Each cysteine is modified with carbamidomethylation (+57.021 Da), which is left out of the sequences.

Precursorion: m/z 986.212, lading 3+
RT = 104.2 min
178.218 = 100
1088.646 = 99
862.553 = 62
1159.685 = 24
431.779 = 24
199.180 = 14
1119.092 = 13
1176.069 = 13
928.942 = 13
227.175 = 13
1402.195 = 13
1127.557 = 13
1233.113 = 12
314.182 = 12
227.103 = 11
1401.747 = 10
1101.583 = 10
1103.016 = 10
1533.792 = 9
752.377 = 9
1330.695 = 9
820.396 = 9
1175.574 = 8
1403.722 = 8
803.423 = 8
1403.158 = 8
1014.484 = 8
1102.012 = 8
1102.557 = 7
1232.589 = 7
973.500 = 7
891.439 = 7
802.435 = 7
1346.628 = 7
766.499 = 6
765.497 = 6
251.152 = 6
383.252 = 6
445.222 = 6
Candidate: LLAPVNCPIADFLMK[GG]APEPPPALIVR (low)
Neutral mass: 2955.614 Da
Fragment ions: 199.180 (a2) | 227.175 (b2) | 383.252 (y7++) | 431.779 (y8++) | 445.222 (internal MK[GG]A) | 765.497 (y7) | 862.553 (y8) | 1088.646 (y10) | 1159.685 (y11)

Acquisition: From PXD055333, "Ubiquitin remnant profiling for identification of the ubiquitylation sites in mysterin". Taxonomy: Homo sapiens. Sample details: strain: HEK293T; material: cells; genotype: mysterin RING finger mutant (H4014N) overexpression; extract: K-ε-GG ubiquitin remnant peptide enrichment. Peptides were produced with trypsin as the protease. Setup: Orbitrap Fusion Lumos, HCD.